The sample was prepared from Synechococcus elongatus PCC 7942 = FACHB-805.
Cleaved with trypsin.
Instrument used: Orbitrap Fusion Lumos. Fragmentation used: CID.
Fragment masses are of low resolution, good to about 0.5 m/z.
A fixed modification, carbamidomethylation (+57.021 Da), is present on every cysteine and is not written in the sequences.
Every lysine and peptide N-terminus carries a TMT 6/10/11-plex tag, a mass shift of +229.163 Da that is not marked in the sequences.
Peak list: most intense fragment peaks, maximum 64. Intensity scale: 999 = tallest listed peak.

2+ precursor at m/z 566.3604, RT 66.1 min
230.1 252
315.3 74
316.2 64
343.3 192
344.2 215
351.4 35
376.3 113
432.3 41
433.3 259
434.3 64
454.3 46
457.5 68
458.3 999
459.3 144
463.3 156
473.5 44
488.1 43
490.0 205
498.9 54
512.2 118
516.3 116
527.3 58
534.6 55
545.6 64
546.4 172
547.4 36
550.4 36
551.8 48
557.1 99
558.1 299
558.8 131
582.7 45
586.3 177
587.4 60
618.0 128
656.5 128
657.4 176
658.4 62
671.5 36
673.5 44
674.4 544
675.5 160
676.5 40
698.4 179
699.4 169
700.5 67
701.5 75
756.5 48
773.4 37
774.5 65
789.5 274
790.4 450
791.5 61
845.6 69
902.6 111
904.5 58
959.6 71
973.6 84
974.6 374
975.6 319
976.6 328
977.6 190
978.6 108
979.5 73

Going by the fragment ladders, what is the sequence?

The precursor, m/z 566.3604 with charge state 2+, has neutral mass 1130.706 Da.

y-ion ladder, read starting at the C-terminus, from H2O plus a proton (19.018):
y1 376.3: +357.3 = K(+229.16)
y2 433.3: +57.0 = G
y3 546.4: +113.1 = L/I
y4 675.5: +129.1 = E
y ion 789.5: +114.0 = possibly N, or G + G
Final y -> MH+: 342.2 = L/I with the terminal +229.16

Series: b; read from: N-terminus; start: a proton (1.007):
b1 343.3: +342.3 = L/I with the terminal +229.16
b ion 457.5: +114.2 = possibly N, or G + G
b ion 586.3: +128.8 = E
b ion 756.5: +170.2 = possibly A + V, or G + L/I
From the final b ion to the whole peptide (MH+ minus water): 357.2 = K(+229.16)

Result: L<gap 114.2>ELGK, incomplete where a mass is shown. Leu and Ile weigh the same, so both are written L.

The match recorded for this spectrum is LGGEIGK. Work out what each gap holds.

GG weighs 114.043, for the gap of 114.2.
Total: 1130.707 Da calculated, 1130.706 Da from the precursor.

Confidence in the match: 0.95
Explained peaks: a1+ (315.3), b1+ (343.3), y1+ (376.3), y2+ (433.3), y2+ M+1 (434.3), b3+ (457.5), y3+ (546.4), y3+ M+1 (547.4), b4+ (586.3), b4+ M+1 (587.4), y4-H2O+ (657.4), a5+ (671.5), y4+ (675.5), y4+ M+1 (676.5), b6+ (756.5), y6+ (789.5)